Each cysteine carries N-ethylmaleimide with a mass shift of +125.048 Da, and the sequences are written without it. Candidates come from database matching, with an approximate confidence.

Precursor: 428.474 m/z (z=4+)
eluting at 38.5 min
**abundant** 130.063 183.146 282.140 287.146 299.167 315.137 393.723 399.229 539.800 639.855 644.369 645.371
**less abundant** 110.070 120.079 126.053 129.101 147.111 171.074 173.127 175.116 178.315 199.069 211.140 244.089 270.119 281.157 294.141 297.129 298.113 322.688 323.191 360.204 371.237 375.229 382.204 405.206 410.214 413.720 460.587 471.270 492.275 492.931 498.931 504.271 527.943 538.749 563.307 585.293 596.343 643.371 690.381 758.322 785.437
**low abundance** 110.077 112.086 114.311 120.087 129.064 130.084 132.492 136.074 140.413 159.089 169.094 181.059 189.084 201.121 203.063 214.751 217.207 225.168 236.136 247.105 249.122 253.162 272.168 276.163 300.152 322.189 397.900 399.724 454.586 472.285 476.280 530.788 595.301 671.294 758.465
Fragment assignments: 110.070: imm(H); 112.086: imm(R-NH3); 175.116: y1; 189.084: a2; 199.069: b2-H2O; 360.204: y9+++; 375.229: y3; 397.900: y10+++; 460.587: y12+++; 471.270: y8++; 498.931: y13+++; 504.271: y4; 527.943: y14+++; 538.749: b10-H2O++; 539.800: y9++; 596.343: y10++; 639.855: y11++; 690.381: y12++; 785.437: y7
ID: ESDTSLHRPALESLR (99%)
Modifications: none
Matched intensity: 20%

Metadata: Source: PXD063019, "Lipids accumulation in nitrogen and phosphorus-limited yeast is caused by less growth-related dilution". Species in the dataset: Yarrowia lipolytica and Rhodotorula toruloides. Proteolytic enzyme: trypsin. Fragmentation: HCD.